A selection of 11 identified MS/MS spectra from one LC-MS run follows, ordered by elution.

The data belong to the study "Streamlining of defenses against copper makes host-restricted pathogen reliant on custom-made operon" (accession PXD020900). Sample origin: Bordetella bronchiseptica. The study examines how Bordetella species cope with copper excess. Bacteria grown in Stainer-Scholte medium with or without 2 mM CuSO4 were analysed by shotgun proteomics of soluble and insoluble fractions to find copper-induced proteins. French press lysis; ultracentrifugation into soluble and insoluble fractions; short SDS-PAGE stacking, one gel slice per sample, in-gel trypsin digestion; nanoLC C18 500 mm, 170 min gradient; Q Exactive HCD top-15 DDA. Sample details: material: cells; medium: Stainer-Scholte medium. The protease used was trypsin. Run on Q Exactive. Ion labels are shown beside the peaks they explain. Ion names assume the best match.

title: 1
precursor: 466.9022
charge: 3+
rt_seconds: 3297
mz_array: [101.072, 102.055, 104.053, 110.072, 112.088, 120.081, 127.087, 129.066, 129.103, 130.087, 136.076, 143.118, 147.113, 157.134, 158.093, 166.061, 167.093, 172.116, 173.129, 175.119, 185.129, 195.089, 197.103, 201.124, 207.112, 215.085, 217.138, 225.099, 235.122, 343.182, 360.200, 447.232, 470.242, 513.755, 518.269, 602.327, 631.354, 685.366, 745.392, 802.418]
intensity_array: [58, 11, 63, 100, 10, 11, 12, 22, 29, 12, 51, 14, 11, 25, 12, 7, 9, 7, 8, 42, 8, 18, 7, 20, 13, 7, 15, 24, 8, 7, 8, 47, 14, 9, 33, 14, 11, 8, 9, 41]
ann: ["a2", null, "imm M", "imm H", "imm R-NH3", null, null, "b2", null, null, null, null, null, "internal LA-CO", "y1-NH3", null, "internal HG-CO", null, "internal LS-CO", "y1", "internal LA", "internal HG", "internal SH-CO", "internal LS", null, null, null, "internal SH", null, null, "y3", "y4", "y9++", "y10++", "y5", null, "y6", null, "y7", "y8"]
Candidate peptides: {"GAMLSHGNLASNAR": "confident"}
Monoisotopic mass: 1397.6834 Da

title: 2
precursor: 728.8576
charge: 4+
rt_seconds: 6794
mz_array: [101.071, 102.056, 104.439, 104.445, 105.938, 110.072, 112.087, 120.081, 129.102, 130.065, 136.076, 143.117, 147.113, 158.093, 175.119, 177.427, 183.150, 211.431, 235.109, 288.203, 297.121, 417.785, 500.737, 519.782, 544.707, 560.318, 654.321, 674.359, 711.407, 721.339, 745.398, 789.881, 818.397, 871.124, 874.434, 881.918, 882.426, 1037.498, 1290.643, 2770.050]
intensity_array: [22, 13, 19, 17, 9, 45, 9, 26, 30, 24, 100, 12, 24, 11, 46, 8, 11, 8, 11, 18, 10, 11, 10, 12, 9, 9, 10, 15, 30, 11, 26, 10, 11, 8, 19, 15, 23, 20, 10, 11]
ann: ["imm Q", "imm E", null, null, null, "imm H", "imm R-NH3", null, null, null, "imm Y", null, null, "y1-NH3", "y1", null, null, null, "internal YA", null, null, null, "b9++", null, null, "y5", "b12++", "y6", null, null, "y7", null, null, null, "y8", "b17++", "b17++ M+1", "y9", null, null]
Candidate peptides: {"RQAHYAASDAVHAAQGQLYEANAQVSR": "probable"}
Monoisotopic mass: 2911.4074 Da

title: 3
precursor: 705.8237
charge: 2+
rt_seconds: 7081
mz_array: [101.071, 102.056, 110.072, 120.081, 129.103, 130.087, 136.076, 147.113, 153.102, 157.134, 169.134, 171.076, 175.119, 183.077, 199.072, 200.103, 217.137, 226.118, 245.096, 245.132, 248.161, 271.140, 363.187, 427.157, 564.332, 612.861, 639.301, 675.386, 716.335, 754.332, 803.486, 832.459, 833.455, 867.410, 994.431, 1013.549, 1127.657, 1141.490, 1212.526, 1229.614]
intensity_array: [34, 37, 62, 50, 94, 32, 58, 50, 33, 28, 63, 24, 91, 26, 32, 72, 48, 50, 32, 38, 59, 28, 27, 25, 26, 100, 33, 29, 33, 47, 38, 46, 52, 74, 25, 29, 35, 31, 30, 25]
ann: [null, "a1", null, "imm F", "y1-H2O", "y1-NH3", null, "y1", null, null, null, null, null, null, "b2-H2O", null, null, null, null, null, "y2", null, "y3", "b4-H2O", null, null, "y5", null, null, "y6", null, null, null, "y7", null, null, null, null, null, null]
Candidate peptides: {"ESNNVIDFEDTK": "confident"}
Monoisotopic mass: 1409.6311 Da
Another precursor seems to contribute: AQAFYDSYQYR (2+), giving y1 at 175.12; b2 at 200.10; b3 at 271.14; y5 at 716.34; y7 at 994.43; y8 at 1141.49; y9 at 1212.53

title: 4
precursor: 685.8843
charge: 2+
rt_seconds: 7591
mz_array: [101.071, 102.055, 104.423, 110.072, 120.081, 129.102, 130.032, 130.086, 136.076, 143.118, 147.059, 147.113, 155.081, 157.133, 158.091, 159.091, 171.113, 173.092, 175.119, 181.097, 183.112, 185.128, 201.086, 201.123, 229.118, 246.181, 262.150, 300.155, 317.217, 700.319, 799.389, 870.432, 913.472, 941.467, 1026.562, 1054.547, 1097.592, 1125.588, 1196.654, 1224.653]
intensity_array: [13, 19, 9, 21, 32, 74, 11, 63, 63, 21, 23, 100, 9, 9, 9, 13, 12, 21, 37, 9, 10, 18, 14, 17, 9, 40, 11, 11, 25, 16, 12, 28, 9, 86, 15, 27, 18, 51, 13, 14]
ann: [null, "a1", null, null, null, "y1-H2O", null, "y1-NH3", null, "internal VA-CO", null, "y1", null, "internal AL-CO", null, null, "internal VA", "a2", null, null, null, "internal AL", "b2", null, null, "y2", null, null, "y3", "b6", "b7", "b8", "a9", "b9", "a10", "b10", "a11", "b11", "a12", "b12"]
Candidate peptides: {"EALRDDVAALAVK": "confident"}
Monoisotopic mass: 1369.7565 Da

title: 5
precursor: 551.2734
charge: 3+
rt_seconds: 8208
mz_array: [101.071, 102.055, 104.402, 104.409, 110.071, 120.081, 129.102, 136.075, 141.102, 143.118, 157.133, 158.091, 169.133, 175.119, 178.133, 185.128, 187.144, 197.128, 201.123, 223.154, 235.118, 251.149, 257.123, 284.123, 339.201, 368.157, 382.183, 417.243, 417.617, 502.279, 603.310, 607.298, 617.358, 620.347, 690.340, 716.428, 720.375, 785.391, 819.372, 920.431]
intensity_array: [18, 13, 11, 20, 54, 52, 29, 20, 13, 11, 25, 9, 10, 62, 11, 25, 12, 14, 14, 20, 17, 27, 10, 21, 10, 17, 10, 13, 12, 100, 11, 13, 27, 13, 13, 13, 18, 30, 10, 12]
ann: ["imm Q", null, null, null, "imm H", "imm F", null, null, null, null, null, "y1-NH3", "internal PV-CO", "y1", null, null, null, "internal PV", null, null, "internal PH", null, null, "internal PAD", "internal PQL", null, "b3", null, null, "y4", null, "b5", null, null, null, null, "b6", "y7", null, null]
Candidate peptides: {"FPHPQLM(ox)PADPVMR": "probable"}
Monoisotopic mass: 1650.8011 Da

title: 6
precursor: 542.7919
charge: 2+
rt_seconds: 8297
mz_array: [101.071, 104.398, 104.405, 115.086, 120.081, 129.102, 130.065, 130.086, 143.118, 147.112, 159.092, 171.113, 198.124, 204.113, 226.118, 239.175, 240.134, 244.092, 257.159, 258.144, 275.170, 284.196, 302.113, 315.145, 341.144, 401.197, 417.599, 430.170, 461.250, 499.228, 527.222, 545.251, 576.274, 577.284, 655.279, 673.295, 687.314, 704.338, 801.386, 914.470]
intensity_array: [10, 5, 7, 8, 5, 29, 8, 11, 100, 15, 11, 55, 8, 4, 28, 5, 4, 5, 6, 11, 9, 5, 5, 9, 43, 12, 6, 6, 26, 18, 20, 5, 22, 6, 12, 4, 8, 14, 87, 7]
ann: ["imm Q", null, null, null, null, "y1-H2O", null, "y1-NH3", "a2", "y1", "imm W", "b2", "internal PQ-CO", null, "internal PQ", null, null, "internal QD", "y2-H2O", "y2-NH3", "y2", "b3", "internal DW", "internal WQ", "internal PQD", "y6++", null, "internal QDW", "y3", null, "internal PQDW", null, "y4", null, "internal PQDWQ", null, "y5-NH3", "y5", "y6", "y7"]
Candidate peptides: {"GLLPQDWQK": "confident"}
Monoisotopic mass: 1083.5713 Da

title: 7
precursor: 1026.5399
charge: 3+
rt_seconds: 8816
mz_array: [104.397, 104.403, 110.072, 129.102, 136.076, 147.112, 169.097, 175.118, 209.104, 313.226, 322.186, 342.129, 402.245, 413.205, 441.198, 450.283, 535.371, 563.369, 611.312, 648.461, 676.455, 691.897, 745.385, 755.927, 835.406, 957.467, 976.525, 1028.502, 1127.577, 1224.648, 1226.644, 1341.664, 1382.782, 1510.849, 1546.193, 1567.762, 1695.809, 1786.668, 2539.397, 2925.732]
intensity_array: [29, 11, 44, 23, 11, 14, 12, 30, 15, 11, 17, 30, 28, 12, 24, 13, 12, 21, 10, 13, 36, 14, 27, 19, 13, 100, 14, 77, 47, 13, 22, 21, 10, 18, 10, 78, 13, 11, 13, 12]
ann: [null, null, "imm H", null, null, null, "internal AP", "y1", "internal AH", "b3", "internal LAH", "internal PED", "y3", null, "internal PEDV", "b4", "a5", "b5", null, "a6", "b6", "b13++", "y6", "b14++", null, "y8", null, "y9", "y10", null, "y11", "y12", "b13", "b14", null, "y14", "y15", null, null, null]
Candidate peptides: {"KLAHILPNHSTGIQPEDVVAPDEVDQVR": "confident"}
Monoisotopic mass: 3076.5942 Da

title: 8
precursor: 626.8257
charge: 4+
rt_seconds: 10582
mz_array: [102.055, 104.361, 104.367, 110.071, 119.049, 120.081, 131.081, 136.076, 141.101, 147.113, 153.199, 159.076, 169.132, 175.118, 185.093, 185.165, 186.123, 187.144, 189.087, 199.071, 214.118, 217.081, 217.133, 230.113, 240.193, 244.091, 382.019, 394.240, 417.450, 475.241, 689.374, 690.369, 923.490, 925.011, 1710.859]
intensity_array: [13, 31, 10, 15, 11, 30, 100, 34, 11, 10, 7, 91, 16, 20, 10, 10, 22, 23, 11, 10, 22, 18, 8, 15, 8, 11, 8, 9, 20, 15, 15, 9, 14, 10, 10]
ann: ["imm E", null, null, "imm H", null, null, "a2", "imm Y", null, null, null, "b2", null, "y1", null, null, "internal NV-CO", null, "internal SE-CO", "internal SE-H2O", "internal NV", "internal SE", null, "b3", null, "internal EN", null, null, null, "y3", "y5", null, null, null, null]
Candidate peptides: {"SAASENVNVLVRPDSYLTLHYR": "probable"}
Monoisotopic mass: 2503.2819 Da

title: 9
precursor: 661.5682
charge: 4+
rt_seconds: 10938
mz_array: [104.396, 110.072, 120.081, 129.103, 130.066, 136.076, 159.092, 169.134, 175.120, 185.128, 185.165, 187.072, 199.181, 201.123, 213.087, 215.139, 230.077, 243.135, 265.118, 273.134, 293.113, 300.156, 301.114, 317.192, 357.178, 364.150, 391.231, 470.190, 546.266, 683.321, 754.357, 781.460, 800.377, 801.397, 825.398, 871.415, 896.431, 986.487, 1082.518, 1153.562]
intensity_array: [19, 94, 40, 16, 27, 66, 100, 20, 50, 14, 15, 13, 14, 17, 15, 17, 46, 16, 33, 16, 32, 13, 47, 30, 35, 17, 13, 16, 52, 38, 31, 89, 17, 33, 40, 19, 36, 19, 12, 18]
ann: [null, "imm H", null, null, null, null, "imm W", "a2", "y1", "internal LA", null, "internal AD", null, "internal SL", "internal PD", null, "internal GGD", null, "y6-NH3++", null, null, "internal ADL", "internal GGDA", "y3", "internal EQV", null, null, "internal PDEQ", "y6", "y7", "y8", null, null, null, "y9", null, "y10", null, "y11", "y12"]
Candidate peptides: {"VPDEQVHADLDASLAWAAAHGGDAAR": "probable"}
Monoisotopic mass: 2642.2473 Da

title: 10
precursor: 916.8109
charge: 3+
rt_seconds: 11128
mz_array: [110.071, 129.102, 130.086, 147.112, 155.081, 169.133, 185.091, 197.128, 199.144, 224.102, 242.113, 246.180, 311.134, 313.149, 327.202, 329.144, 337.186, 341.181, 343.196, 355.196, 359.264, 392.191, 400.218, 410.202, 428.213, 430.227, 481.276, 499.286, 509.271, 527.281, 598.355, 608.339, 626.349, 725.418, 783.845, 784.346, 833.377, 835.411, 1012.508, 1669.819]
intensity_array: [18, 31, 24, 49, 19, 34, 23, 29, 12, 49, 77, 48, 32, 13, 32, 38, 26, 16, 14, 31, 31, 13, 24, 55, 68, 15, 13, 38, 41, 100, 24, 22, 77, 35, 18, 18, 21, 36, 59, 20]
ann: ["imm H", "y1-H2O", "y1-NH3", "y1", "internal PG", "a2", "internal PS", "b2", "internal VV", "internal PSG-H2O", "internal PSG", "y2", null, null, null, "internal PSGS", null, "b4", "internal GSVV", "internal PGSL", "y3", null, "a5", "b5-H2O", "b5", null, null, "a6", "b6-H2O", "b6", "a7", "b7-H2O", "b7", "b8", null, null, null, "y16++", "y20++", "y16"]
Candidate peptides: {"VPSGSVVVPGSLPSEDGSHSLAC(cam)AVIVK": "probable"}
Monoisotopic mass: 2747.4164 Da

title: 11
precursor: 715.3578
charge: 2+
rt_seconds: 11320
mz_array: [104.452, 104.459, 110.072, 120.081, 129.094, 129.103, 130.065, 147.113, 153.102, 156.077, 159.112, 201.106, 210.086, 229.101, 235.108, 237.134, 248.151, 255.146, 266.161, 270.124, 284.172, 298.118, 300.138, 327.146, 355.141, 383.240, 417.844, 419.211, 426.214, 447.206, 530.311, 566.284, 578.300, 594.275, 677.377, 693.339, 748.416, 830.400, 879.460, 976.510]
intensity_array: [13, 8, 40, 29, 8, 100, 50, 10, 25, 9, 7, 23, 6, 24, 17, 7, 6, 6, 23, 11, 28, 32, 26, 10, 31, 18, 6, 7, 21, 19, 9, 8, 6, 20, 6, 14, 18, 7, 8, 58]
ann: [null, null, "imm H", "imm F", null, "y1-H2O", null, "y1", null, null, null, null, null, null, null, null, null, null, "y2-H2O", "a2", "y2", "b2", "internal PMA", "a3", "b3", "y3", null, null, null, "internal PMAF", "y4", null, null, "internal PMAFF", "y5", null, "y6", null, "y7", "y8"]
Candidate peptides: {"(pyro)-QWGVPMAFFVHK": "confident"}
Monoisotopic mass: 1428.7013 Da